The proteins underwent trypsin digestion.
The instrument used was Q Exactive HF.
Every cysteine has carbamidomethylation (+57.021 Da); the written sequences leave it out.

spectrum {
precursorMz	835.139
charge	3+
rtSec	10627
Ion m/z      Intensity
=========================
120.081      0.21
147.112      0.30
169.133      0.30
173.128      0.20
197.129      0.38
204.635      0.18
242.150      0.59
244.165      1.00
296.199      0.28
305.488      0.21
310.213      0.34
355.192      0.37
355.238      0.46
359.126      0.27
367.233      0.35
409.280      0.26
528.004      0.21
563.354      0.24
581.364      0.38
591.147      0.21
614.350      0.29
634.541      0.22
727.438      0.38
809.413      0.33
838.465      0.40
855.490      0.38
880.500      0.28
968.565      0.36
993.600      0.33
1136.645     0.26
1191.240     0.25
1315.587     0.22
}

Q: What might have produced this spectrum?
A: LPVVATLGELNEDALIQILQEPK
Posterior probability: 99%

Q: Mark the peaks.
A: y1 at 147.11, internal-PV-28 at 169.13, internal-PV at 197.13, internal-IQ at 242.15, y2 at 244.17, internal-PVV at 296.20, b3 at 310.21, internal-PVVA at 367.23, b4 at 409.28, b6-18 at 563.35, b6 at 581.36, y5 at 614.35, y6 at 727.44, y7-17 at 838.47, y7 at 855.49, y8 at 968.57, b10 at 993.60

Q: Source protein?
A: ATP-dependent Clp protease ATP-binding subunit ClpX (clpX, B4EU54, Proteus mirabilis), residues 308 to 330.